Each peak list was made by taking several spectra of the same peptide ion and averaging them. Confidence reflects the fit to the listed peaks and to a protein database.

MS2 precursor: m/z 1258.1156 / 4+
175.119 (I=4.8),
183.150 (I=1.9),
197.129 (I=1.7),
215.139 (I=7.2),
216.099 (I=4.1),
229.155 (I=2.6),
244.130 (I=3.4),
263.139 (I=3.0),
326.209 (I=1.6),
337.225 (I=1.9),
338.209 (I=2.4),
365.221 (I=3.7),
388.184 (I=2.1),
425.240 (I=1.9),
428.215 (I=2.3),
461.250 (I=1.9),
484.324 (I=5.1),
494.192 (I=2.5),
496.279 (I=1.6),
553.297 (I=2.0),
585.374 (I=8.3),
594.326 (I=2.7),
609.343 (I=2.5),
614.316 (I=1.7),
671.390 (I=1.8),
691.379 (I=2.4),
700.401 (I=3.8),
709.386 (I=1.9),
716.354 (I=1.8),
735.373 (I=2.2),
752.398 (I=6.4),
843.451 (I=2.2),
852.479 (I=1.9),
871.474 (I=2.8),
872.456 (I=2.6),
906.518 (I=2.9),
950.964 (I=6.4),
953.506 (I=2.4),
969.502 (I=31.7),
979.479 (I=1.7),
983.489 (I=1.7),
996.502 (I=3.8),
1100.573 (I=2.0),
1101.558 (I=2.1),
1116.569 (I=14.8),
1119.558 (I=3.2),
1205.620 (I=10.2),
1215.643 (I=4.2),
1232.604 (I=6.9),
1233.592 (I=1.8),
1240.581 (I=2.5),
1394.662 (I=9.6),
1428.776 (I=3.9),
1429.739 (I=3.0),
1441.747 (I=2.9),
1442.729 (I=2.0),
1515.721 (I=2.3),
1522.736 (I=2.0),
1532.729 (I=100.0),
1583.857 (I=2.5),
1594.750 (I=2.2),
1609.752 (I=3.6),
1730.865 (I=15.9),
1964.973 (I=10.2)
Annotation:
y1 +R 175.119
y4 +PIV 484.324
y5 +T 585.374
y6 +D 700.401
y8 +GD 872.456
y9 +P 969.502
y10 +F 1116.569
y12 +YD 1394.662
y13 +Q 1522.736
y14 +S 1609.752
y17 +ELL 1964.973
y8-NH3^2+ 428.215
y19-H2O^2+ 1101.558
b10-NH3 1233.592
int(SQYD) 494.192
Candidate: IIVFLNKC[Carbamidomethyl]DM[Oxidation]VDDEELLELVEM[Oxidation]EVRELLSQYDFPGDDTPIVR
Probability: 0.90
PTMs: carbamidomethylation on C8, oxidation on M10 and oxidation on M22; Molecular formula: C221H350N52O75S3; Share of listed intensity explained: 29%; Bonds covered: 11 of 41; Residues the ladder does not order: I1-R25, E26-L28, Y31-D32, G35-D36, P39-V41

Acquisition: Sample organism: Escherichia coli. Fragmentation | HCD.